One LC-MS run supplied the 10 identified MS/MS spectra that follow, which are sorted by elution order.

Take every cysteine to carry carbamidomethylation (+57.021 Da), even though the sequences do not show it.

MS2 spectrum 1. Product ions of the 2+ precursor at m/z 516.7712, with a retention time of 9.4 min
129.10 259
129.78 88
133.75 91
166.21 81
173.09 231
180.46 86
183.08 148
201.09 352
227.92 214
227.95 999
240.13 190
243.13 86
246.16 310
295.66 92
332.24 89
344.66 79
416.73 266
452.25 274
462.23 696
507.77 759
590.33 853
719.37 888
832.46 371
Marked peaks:
246.16 → y2
462.23 → y4
590.33 → y5
295.66 → y5(2+)
719.37 → y6
832.46 → y7
416.73 → y7(2+)
452.25 → y8(2+)
201.09 → b2
183.08 → b2-H2O
173.09 → a2
507.77 → parent-H2O(2+)
243.13 → int(LE)
Suggested sequence: EALEKSEAR, near certain
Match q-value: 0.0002
Neutral mass: 1031.528 Da

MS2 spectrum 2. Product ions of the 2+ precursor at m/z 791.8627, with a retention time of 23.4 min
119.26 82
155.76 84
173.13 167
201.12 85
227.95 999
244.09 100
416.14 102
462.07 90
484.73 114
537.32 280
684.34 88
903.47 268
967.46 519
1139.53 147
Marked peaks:
537.32 → y5
684.34 → y6
967.46 → y9
1139.53 → y11
201.12 → b2
903.47 → y9-CH4SO
173.13 → a2
244.09 → int(DQ)
416.14 → int(DQGD)
Suggested sequence: SLDQGDPGEM[Oxidation]PPAPR, very likely
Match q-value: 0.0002
Neutral mass: 1581.711 Da

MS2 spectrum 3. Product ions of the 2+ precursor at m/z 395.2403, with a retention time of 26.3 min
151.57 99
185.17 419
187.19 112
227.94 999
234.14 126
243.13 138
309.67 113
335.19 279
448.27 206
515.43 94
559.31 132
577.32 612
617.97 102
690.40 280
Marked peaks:
234.14 → y2
335.19 → y3
448.27 → y4
577.32 → y5
690.40 → y6
559.31 → y5-H2O
185.17 → a2
243.13 → int(LE)
Suggested sequence: VLELTSK, near certain
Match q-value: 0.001
Neutral mass: 788.466 Da

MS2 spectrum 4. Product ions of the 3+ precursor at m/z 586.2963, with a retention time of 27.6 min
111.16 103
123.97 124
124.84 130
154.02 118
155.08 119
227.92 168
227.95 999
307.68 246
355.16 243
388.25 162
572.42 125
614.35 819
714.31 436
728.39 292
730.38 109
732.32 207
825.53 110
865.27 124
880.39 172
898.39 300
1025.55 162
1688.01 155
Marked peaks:
388.25 → y3
614.35 → y5
307.68 → y5(2+)
728.39 → y6
1025.55 → y9
732.32 → b7
714.31 → b7-H2O
898.39 → b9-H2O
355.16 → int(PEQ)
Suggested sequence: EANSKSDPSLNPEQLK, very likely
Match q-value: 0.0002
Neutral mass: 1755.867 Da

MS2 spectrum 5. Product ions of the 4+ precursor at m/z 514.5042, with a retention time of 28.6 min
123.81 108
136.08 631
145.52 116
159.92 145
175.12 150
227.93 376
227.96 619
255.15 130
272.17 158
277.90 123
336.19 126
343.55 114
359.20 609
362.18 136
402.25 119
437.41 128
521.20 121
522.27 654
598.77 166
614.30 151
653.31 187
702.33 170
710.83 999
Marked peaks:
175.12 → y1
272.17 → y2
359.20 → y3
522.27 → y4
362.18 → b3
653.31 → b11(2+)
710.83 → b12(2+)
255.15 → y2-NH3
136.08 → imm(Y)
Suggested sequence: [Gln->pyro-Glu]-QIHKLNRDDDSDLYSPR, very likely
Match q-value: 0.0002
Neutral mass: 2053.988 Da

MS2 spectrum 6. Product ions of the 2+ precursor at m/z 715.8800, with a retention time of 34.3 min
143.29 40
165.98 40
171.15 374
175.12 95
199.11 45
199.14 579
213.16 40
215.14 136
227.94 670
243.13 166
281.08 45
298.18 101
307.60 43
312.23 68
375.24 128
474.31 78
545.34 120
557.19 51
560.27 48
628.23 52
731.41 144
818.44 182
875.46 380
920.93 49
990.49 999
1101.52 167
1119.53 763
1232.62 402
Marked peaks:
175.12 → y1
375.24 → y3
474.31 → y4
545.34 → y5
731.41 → y7
818.44 → y8
875.46 → y9
990.49 → y10
1119.53 → y11
560.27 → y11(2+)
1232.62 → y12
199.14 → b2
312.23 → b3
1101.52 → y11-H2O
171.15 → a2
213.16 → int(VI)
215.14 → int(IE-CO)
243.13 → int(IE)
Suggested sequence: VVIEDGSGEAVLSR, near certain
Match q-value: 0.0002
Neutral mass: 1429.745 Da

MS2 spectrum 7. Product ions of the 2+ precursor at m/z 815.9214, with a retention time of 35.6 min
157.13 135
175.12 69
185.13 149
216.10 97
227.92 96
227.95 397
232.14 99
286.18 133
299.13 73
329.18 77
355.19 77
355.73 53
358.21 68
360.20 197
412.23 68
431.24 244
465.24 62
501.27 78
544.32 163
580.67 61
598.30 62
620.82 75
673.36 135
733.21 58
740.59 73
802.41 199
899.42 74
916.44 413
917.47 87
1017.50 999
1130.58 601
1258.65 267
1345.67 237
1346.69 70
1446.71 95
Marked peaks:
175.12 → y1
232.14 → y2
360.20 → y3
431.24 → y4
544.32 → y5
673.36 → y6
802.41 → y7
916.44 → y8
1017.50 → y9
1130.58 → y10
1258.65 → y11
1345.67 → y12
1446.71 → y13
185.13 → b2
286.18 → b3
501.27 → b5
899.42 → y8-NH3
620.82 → y11-H2O(2+)
355.19 → b4-H2O
157.13 → a2
216.10 → int(SQ)
329.18 → int(SQL)
Suggested sequence: ALTSQLTNEELAQGR, near certain
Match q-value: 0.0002
Neutral mass: 1629.828 Da

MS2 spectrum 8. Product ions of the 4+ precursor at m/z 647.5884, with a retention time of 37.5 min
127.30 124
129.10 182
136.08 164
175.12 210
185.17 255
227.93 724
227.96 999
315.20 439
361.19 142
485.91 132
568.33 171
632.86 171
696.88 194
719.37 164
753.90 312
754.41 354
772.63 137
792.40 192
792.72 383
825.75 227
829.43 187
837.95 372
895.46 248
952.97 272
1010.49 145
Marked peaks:
175.12 → y1
568.33 → y9(2+)
632.86 → y10(2+)
696.88 → y11(2+)
753.90 → y12(2+)
837.95 → y14(2+)
895.46 → y15(2+)
952.97 → y16(2+)
792.40 → y20(3+)
1010.49 → b9
829.43 → y14-NH3(2+)
185.17 → a2
136.08 → imm(Y)
754.41 → y12(2+) M+1
Suggested sequence: IVYGHLDDPANQEIERGKTYLR, very likely
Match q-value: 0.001
Neutral mass: 2586.324 Da

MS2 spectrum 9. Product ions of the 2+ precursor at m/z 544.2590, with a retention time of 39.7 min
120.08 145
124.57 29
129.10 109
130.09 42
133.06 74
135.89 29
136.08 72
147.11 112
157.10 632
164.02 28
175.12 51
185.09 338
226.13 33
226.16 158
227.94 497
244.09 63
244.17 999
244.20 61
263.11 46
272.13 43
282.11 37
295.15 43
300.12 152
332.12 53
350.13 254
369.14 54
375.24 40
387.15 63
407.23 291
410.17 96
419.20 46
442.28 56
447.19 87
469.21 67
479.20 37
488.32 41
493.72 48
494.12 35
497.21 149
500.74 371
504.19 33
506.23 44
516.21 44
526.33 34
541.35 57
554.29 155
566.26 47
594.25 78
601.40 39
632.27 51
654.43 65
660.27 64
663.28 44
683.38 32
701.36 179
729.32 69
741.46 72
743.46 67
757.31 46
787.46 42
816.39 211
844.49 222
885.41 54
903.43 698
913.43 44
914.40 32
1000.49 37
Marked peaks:
147.11 → y1
244.17 → y2
407.23 → y3
554.29 → y4
701.36 → y5
816.39 → y6
903.43 → y7
1000.49 → y8
500.74 → y8(2+)
185.09 → b2
272.13 → b3
387.15 → b4
129.10 → y1-H2O
130.09 → y1-NH3
226.16 → y2-H2O
885.41 → y7-H2O
369.14 → b4-H2O
516.21 → b5-H2O
663.28 → b6-H2O
157.10 → a2
263.11 → int(DF)
282.11 → int(PSD-H2O)
295.15 → int(FF)
300.12 → int(PSD)
332.12 → int(SDF-H2O)
350.13 → int(SDF)
410.17 → int(DFF)
447.19 → int(PSDF)
497.21 → int(SDFF)
594.25 → int(PSDFF)
120.08 → imm(F)
136.08 → imm(Y)
Suggested sequence: SPSDFFYPK, near certain
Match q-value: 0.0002
Neutral mass: 1086.503 Da

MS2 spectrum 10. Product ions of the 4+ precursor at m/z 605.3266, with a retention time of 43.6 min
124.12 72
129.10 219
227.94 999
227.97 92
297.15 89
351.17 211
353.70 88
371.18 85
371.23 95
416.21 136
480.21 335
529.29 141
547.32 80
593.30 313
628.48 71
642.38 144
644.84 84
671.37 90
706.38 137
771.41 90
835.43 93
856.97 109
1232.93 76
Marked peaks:
351.17 → y3
480.21 → y4
593.30 → y5
297.15 → y5(2+)
706.38 → y6
353.70 → y6(2+)
835.43 → y7
371.23 → b4
671.37 → b13(2+)
856.97 → b16(2+)
416.21 → y4-CH4SO
642.38 → y6-CH4SO
129.10 → a2
Suggested sequence: GVITVKDGKTLNDELEIIEGM[Oxidation]K, very likely
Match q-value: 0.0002
Neutral mass: 2417.277 Da

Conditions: Species listed for the study: Mus musculus and Heterocephalus glaber. Tissue homogenized in RIPA, SDS-PAGE, gel bands (22-65 kDa) excised, reduced, alkylated, trypsin digested, StageTip cleanup; nanoLC C18 on Orbitrap Exploris 480 with FAIMS (-40/-60 V), DDA top 12. Proteolytic enzyme: trypsin. Fragmentation by HCD; spectra measured on Orbitrap Exploris 480.